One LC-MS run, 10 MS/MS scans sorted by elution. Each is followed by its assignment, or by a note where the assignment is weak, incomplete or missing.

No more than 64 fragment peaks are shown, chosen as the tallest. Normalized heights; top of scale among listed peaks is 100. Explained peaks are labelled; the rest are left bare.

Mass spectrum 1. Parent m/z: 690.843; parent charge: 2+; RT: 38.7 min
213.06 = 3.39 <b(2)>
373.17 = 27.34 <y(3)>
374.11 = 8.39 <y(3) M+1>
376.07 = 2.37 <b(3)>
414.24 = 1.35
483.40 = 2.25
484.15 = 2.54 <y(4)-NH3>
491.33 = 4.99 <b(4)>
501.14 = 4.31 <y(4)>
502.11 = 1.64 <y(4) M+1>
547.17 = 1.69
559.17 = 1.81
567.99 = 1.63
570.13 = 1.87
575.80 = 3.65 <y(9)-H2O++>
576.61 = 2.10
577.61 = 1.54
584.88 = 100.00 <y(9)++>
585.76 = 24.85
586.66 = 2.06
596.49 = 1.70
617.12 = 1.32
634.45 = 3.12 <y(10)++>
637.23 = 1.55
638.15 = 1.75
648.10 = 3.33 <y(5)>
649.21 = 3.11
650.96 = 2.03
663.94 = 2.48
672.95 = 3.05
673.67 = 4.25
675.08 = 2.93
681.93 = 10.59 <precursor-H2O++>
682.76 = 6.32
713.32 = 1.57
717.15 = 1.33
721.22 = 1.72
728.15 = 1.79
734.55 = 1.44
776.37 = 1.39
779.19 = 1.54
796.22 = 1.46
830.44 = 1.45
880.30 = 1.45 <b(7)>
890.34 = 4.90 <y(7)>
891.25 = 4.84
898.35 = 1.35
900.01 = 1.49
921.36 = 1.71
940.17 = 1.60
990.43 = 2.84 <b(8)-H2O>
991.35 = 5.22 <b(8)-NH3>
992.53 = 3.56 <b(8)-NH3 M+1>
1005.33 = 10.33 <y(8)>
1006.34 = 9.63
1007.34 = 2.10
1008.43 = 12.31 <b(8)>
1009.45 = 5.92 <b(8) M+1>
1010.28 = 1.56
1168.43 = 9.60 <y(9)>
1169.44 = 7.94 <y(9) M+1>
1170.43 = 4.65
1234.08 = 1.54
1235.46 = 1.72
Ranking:
  LVYN[+0.9840]NQFQPEK (prob. 0.90)
  LVYNN[+0.9840]QFQPEK (prob. 0.10)
Positional isomers that this scan does not fully resolve.
Mods: deamidation on N4; Monoisotopic mass: 1379.6721 Da; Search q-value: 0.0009

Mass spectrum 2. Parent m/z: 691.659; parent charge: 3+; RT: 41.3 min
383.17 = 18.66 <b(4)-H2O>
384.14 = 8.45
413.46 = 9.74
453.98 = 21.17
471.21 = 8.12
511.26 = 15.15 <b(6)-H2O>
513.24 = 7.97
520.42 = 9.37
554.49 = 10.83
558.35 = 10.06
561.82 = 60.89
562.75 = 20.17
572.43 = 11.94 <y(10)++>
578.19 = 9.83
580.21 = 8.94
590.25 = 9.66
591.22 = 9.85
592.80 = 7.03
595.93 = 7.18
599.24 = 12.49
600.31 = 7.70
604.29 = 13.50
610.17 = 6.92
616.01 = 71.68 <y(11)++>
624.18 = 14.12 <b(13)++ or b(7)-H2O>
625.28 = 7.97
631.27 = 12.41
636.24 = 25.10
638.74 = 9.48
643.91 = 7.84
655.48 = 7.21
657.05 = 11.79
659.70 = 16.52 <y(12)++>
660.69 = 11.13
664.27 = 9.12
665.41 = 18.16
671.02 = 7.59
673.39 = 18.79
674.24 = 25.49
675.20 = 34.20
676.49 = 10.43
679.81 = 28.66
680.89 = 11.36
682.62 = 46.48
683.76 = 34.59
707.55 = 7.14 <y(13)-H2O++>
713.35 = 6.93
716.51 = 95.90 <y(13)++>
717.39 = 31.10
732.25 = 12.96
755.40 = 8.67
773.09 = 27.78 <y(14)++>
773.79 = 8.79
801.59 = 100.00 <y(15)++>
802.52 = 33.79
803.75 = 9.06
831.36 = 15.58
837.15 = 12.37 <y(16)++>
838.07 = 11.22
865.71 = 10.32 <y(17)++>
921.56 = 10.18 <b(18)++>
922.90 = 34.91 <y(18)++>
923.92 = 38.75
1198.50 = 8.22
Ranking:
  EVN[+0.9840]GAGINSSFAVHQDVDGR (prob. 0.95)
Mods: deamidation on N3; Monoisotopic mass: 2071.9559 Da

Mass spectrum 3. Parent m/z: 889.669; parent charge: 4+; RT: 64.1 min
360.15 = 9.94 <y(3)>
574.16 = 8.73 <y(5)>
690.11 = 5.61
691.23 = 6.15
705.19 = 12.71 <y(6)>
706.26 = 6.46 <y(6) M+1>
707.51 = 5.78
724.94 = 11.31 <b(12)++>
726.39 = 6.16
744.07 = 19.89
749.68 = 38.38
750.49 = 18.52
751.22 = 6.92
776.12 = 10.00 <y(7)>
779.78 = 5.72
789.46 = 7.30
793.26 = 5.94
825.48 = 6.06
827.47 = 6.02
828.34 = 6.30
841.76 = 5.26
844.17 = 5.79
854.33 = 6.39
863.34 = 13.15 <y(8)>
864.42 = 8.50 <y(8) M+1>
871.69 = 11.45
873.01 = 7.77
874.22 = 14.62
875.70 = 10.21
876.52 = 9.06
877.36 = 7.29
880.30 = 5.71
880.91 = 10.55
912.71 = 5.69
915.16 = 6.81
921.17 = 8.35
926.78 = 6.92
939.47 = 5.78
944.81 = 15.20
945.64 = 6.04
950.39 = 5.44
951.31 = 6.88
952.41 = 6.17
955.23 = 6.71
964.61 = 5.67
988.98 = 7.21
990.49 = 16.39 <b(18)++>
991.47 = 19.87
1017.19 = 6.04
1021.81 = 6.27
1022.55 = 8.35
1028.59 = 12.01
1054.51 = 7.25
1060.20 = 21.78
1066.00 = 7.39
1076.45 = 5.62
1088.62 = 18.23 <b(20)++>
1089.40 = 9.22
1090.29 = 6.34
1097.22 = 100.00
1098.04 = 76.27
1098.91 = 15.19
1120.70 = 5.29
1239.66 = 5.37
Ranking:
  HRPSSSFNTTFWTTNSGAPVWN[+0.9840]NTSAMTIGQR as its M+1 isotope (prob. 0.40)
  HRPSSSFNTTFWTTNSGAPVWNN[+0.9840]TSAMTIGQR as its M+1 isotope (prob. 0.30)
  HRPSSSFNTTFWTTN[+0.9840]SGAPVWNNTSAMTIGQR as its M+1 isotope (prob. 0.10)
  HRPSSSFN[+0.9840]TTFWTTNSGAPVWNNTSAMTIGQR as its M+1 isotope (prob. 0.05)

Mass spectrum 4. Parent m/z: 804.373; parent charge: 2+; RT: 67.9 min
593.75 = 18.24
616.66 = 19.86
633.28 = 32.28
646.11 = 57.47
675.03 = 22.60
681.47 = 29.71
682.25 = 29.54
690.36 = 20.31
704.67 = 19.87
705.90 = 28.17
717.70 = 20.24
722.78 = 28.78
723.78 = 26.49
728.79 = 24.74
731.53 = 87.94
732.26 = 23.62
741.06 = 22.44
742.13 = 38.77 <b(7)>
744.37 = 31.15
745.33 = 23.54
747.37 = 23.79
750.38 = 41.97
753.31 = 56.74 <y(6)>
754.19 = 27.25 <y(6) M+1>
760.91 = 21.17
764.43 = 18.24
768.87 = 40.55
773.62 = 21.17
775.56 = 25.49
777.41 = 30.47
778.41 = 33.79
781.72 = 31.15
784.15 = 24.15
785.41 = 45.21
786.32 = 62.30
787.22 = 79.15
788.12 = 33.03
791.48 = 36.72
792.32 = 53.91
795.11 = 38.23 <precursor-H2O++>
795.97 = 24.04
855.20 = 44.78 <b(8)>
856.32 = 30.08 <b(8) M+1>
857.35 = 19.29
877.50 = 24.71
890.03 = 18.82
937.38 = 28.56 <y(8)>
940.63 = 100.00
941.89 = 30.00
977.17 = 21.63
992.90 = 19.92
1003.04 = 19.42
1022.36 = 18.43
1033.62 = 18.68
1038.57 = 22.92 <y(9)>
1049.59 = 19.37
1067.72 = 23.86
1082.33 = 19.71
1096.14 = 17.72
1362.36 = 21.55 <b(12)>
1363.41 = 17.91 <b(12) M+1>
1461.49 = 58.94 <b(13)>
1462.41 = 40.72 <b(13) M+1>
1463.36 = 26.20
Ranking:
  DPTQQTAIDNFMVQ (prob. 0.45)

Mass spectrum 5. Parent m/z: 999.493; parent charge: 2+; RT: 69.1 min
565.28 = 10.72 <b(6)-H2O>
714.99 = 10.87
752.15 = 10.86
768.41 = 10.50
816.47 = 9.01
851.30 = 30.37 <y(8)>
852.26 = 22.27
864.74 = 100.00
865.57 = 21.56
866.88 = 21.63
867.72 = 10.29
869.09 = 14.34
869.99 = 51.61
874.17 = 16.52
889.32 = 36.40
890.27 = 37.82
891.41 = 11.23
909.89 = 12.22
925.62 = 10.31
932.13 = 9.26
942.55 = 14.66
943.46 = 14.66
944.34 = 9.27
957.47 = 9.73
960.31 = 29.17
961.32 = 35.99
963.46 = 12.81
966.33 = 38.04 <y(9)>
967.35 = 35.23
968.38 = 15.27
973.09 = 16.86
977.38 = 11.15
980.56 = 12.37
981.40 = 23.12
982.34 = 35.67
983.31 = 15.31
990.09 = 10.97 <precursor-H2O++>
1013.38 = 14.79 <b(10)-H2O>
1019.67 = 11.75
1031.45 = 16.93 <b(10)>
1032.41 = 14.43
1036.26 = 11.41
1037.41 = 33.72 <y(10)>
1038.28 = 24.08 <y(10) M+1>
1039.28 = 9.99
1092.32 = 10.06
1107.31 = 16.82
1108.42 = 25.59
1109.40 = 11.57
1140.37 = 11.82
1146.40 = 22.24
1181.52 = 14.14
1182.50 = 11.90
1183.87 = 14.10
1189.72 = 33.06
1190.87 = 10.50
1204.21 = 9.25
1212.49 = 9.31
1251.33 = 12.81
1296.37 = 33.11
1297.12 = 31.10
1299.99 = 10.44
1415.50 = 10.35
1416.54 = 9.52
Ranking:
  EGALLVYTLADPSMAASC[+57.0215]K as its M+1 isotope (prob. 0.60)

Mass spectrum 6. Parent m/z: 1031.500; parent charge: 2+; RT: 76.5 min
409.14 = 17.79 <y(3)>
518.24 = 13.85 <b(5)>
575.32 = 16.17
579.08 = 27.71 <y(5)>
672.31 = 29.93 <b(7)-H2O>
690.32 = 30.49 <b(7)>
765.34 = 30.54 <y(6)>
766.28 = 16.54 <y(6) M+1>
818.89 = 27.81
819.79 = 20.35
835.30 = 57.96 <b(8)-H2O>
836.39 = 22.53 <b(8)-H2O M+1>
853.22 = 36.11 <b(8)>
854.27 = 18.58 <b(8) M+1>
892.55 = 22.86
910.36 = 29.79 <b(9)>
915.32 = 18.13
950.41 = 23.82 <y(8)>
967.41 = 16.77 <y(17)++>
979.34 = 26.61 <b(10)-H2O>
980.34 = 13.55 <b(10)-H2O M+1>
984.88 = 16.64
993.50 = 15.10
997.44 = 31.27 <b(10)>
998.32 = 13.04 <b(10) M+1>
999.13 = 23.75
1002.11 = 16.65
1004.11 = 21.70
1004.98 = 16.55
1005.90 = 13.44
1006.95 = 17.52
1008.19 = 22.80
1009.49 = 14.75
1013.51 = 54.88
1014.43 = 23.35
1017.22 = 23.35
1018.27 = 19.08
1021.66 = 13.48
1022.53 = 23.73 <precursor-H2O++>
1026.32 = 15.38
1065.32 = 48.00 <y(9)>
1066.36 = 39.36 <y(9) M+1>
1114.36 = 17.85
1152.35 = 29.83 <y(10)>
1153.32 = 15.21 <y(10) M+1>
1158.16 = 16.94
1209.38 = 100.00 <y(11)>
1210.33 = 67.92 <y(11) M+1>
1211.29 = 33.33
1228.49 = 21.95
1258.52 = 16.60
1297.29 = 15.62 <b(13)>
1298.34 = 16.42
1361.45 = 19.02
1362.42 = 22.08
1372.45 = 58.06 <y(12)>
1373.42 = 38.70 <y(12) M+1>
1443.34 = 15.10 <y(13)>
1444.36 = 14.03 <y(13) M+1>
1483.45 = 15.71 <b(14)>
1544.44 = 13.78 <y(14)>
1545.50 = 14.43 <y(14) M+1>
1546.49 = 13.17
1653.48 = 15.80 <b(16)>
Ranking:
  GALLYTAYGSN[+0.9840]GQWGLFDK (prob. 0.98)
Mods: deamidation on N11; Monoisotopic mass: 2060.9844 Da; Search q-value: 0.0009

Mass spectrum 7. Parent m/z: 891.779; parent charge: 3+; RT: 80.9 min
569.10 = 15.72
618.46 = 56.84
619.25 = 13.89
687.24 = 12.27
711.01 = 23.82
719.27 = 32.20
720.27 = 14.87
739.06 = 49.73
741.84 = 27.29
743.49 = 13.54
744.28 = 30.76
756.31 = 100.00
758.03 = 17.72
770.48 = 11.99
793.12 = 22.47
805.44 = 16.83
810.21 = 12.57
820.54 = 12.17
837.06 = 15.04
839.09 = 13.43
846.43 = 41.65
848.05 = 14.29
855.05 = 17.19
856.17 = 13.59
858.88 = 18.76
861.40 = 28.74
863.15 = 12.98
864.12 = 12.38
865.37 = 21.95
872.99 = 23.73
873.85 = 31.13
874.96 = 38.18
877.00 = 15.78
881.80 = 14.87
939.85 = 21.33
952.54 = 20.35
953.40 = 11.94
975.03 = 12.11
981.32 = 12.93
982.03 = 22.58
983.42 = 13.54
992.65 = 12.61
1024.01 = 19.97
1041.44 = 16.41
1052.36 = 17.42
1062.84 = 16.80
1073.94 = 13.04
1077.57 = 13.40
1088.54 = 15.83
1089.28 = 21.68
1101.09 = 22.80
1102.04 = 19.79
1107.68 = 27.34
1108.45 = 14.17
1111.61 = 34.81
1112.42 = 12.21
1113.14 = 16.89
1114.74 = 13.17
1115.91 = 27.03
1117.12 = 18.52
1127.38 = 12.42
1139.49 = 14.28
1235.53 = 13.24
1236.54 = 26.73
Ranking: none found

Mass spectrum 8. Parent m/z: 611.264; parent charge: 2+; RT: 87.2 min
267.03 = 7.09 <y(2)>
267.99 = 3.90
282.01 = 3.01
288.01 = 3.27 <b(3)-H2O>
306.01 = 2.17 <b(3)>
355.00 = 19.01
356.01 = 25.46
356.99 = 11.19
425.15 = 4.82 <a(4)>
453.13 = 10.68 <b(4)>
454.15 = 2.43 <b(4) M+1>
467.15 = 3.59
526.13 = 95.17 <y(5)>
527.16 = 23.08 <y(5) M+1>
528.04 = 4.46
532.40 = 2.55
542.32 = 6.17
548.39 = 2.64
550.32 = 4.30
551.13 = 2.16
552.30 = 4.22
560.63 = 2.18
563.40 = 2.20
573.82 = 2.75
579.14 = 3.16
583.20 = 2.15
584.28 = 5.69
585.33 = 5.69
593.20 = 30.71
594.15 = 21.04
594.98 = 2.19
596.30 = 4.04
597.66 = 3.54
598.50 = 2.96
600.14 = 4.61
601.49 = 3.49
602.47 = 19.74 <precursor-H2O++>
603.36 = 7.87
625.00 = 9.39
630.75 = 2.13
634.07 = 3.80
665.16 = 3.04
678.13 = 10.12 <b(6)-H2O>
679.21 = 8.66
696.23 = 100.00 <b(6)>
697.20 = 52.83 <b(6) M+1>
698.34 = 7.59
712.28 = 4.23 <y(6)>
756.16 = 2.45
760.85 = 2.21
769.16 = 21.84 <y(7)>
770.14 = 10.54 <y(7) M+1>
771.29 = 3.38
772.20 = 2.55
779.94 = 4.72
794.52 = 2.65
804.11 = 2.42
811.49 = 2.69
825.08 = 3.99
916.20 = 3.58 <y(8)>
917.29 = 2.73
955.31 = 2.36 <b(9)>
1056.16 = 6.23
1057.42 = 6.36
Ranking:
  ASFFGWN[+0.9840]GSTF (prob. 0.98)
Mods: deamidation on N7; Monoisotopic mass: 1220.5138 Da; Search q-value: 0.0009

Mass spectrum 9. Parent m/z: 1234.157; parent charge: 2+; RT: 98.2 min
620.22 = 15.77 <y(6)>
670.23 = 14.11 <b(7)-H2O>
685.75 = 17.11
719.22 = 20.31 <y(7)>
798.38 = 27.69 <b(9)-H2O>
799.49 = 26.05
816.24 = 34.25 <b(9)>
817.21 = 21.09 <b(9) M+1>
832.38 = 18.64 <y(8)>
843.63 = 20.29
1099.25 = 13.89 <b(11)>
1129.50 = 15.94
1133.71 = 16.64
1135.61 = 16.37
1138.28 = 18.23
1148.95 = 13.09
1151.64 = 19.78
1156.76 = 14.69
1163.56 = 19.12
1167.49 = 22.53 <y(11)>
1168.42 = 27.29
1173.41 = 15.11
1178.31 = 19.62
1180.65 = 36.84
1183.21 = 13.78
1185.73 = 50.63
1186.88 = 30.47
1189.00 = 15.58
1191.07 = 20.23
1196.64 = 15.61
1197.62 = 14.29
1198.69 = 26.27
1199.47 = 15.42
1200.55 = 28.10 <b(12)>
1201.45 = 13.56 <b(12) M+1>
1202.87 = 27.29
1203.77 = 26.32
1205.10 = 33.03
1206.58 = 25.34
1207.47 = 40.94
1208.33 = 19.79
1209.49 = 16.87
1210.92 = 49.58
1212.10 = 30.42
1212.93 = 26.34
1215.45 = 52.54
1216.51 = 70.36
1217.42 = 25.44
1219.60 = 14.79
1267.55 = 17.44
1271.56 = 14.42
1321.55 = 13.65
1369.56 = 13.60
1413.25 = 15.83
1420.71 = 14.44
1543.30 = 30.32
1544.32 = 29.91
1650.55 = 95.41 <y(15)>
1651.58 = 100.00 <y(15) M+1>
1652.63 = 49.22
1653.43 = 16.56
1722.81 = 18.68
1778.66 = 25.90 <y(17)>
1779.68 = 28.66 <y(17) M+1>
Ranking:
  SAILGFVGAPWTVATYIVEGGTTR as its M+1 isotope (prob. 0.50)
  PSSLC[+57.0215]RDAPVPLPLFFPNRQR (prob. 0.05)
More than one peptide fits the precursor and some of the fragments.

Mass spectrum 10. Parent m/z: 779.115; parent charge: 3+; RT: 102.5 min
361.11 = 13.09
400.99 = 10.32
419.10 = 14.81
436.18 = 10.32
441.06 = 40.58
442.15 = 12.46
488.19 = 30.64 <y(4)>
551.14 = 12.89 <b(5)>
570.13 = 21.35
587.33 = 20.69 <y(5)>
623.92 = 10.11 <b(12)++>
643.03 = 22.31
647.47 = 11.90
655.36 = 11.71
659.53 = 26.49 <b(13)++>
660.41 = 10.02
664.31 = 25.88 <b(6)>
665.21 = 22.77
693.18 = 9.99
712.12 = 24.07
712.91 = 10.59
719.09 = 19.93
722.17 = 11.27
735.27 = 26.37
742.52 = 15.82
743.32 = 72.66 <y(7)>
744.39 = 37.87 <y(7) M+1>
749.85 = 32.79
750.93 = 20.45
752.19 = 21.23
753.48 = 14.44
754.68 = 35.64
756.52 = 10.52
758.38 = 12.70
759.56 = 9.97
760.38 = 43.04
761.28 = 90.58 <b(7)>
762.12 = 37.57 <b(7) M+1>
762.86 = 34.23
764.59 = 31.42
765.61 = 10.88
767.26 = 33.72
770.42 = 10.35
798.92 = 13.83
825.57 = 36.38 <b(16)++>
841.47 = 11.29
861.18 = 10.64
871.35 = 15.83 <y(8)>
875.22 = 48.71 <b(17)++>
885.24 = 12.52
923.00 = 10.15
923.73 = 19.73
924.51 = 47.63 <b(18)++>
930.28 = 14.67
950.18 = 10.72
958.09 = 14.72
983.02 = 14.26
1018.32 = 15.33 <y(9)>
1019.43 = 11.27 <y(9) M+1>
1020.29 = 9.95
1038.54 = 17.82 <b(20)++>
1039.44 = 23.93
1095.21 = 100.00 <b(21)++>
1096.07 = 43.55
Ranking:
  PLVLQLPIGAEDAFQGVVDLIK (prob. 0.90)
Mods: none; Monoisotopic mass: 2334.3199 Da; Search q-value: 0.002

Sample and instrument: Digestion enzyme: trypsin. Dissociation method: CID. Low-resolution MS/MS; allow 0.5 m/z on fragment masses.